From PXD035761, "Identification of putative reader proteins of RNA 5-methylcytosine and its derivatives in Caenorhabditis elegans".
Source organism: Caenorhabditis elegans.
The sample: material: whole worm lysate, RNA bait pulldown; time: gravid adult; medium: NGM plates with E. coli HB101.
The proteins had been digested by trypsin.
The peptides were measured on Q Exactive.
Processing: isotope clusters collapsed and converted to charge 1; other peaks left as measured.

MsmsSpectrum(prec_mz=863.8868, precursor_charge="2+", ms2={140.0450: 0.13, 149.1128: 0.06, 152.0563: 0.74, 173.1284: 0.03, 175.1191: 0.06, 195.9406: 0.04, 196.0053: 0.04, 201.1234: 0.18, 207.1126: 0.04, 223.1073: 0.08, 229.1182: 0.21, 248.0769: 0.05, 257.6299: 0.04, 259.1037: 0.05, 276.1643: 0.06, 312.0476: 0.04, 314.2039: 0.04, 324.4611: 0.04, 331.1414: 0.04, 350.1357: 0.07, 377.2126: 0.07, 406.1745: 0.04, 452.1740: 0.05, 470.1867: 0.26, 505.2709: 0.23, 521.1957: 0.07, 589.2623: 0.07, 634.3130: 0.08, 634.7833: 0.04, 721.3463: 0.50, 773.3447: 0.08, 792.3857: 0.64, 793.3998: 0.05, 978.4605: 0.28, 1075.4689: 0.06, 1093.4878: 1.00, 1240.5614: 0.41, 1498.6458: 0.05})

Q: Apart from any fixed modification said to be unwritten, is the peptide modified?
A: Yes, formylation on S7.

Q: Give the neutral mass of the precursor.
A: 1725.759 Da = 2 × (m/z − 1.00728).

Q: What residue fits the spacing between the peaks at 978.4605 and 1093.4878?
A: With a residue mass of 115.0269, serine (S) with formylation matches the gap of 115.0273.

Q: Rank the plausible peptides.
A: LDSGNFS(fo)WASEQTTR - strong

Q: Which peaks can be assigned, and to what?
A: 175.12 is y1, 201.12 is a2, 229.12 is b2, 259.10 is int(SGN), 276.16 is y2, 377.21 is y3, 470.19 is b5-17, 505.27 is y4, 634.31 is y5, 721.35 is y6, 792.39 is y7, 978.46 is y8, 1093.49 is y9, 1240.56 is y10, 1498.65 is y13

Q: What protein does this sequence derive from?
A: Small ribosomal subunit protein eS8 (rps-8, P48156), residues 60 to 74.

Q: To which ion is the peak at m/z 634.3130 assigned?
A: m/z 634.3130 is y5: the last 5 residues (EQTTR), charge 1+.

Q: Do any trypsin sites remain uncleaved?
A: The peptide contains none.